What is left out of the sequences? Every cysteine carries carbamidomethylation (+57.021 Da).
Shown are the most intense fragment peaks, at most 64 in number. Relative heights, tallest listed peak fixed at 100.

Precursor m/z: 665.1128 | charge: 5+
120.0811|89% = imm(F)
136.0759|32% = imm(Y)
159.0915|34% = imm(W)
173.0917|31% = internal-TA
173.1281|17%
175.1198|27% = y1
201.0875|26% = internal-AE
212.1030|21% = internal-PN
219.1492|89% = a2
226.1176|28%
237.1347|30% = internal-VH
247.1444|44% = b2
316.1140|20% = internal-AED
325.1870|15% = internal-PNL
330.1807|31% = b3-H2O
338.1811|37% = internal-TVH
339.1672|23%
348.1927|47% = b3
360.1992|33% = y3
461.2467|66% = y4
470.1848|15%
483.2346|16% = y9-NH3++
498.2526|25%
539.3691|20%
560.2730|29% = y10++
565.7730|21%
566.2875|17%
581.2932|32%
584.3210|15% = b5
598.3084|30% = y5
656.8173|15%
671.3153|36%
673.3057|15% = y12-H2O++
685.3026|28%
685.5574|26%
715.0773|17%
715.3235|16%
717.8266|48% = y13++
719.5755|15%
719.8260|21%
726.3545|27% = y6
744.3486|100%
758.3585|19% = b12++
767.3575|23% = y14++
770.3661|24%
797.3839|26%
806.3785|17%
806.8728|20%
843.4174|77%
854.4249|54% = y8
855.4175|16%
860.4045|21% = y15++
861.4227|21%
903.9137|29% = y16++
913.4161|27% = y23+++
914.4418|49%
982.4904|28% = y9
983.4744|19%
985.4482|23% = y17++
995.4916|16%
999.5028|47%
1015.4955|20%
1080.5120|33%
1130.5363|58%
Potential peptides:
1. VFTVHPNLCFHYSWVAEDHQGAQHTANR (0.99)
Modifications: only the fixed ones
Elemental formula: C148H209N45O42S
Calculated mass: 3320.5322 Da
Precursor error: -1.4 ppm
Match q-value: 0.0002
Protein: Pregnancy zone protein (PZP, P20742)
Position in protein: 419-446
Taxon: Homo sapiens
Precursor neutral mass: 3320.528 Da

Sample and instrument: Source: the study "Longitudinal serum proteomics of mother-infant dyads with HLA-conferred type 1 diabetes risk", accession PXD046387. Species: Homo sapiens. The sample: material: serum; clinical group: HLA-conferred type 1 diabetes risk; time: time of delivery. Protease: trypsin. Acquired on Q Exactive HF with HCD.